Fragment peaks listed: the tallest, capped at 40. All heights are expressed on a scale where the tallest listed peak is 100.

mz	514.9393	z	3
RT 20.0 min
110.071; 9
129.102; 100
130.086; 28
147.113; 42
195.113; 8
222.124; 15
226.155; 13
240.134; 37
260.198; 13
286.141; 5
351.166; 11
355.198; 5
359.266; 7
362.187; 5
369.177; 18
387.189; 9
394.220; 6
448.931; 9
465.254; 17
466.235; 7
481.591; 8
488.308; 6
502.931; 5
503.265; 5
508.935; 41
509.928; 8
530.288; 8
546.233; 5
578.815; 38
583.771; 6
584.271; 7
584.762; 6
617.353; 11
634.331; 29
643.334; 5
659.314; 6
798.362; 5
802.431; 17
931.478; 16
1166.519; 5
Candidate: EKEPKEGQEEVLK
P(correct): 0.99
Modified residues: none | Theoretical neutral mass: 1541.7937 Da | Mass error: +1.5 ppm | Matched intensity: 77% | Source protein: SWI/SNF complex subunit SMARCC2 (SMARCC2, Q8TAQ2) | Taxon: Homo sapiens | Residues whose order the peaks leave open: E1-K2, G7-Q8
Peak labels: y1 (147.113); y2 (260.198); y3 (359.266); y4 (488.308); y5 (617.353); y7 (802.431); y8 (931.478); y9²⁺ (530.288); y10²⁺ (578.815); y11²⁺ (643.334); b3 (387.189); y1-H2O (129.102); y1-NH3 (130.086); y11-H2O²⁺ (634.331); b2-H2O (240.134); b3-H2O (369.177); b6-H2O²⁺ (362.187); b10-H2O²⁺ (583.771); prec-H2O³⁺ (508.935); int(PK) (226.155); int(KEP) (355.198); b10-H2O²⁺+i (584.271)

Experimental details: Origin (species): Homo sapiens. Recorded for this sample: strain: U2OS; treatment: untreated; time: 0 h; extract: His10-SUMO-2 conjugate purification (denaturing). Enzymatic digestion was performed using trypsin. Fragment ions were generated by HCD.